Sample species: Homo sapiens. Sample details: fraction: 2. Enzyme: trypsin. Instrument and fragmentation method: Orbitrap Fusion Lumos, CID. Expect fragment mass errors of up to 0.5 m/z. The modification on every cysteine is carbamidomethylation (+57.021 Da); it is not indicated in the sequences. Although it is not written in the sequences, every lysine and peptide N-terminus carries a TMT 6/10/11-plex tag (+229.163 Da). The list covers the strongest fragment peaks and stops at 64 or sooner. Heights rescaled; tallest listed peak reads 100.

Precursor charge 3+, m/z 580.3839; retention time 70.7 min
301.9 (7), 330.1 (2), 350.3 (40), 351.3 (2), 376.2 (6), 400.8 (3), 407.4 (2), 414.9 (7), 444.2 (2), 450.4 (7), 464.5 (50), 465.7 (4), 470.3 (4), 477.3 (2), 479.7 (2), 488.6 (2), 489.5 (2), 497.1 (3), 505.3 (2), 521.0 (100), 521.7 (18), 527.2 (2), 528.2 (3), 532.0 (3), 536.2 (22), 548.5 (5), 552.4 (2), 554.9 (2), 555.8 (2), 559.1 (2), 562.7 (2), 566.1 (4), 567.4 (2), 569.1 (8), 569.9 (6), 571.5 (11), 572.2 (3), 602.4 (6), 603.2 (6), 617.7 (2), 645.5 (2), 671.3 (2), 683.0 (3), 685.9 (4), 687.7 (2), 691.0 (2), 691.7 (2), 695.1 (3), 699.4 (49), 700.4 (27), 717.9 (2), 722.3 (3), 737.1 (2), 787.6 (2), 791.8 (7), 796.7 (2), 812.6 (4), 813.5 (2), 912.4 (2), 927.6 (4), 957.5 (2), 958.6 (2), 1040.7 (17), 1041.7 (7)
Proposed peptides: {"KAGLVIPPEK": "confident"}
Modified residues: only the fixed ones; Share of listed intensity explained: 63%; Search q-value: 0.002; Protein: Large ribosomal subunit protein mL45 (MRPL45, Q9BRJ2); Taxon: Homo sapiens; Measured neutral mass: 1738.130 Da; Order taken from the database: K1-L4, P8-E9
Marked peaks:
m/z 376.2: y1 +K
m/z 602.4: y3 +PE
m/z 699.4: y4 +P
m/z 350.3: y4^2
m/z 812.6: y5 +I
m/z 414.9: b4^2
m/z 927.6: b5 +V
m/z 464.5: b5^2
m/z 1040.7: b6 +I
m/z 521.0: b6^2
m/z 700.4: y4 iso1
m/z 813.5: y5 iso1
m/z 1041.7: b6 iso1